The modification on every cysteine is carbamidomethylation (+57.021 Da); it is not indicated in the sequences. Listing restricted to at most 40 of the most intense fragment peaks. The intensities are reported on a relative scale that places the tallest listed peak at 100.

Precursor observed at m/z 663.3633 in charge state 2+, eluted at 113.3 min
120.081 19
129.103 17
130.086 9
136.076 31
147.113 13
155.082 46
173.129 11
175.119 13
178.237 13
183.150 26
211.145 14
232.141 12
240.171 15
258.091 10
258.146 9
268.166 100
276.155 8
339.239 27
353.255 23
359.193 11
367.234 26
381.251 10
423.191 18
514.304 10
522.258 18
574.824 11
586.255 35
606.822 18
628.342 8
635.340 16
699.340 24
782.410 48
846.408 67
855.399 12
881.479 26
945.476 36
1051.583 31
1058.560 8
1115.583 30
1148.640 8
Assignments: immonium F (120.081); y1-H2O (129.103); y1-NH3 (130.086); immonium Y (136.076); y1 (147.113); int. PG (155.082); a2 (183.150); b2 (211.145); a3 (240.171); y2-H2O (258.146); b3 (268.166); y2 (276.155); a4 (353.255); y3-CH4SO (359.193); int. PGLV (367.234); b4 (381.251); y3 (423.191); int. PGLVF (514.304); y4-CH4SO (522.258); y10-CH4SO^2+ (574.824); y4 (586.255); y10^2+ (606.822); y5-CH4SO (635.340); y5 (699.340); y6-CH4SO (782.410); y6 (846.408); y7-CH4SO (881.479); y7 (945.476); y9-CH4SO (1051.583); y8 (1058.560); y9 (1115.583); y10-CH4SO (1148.640)
Proposed peptide: LPGLVFLYM[+15.9949]EK [99%]
Calculated monoisotopic mass: 1324.7101 Da | Precursor mass error: +1.5 ppm | Matched intensity: 88%

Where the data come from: The sample is from Homo sapiens. The study examines newly synthesised proteins in human intervertebral disc tissue to compare young (scoliosis surgery) and aged degenerated discs. Nucleus pulposus and annulus fibrosus explants were cultured ex vivo with heavy arginine and lysine so that only newly made proteins carry the label. Recorded for this sample: material: nucleus pulposus; clinical group: adolescent idiopathic scoliosis (young, non-degenerated); treatment: ex vivo explant culture with heavy arginine and lysine in hypoxia (1% oxygen); time: 7 days; medium: arginine- and lysine-free alpha-MEM with 10% dialysed FBS, Arg6 and Lys4. Digestion enzyme: trypsin. Data were collected with HCD fragmentation on Orbitrap Fusion Lumos.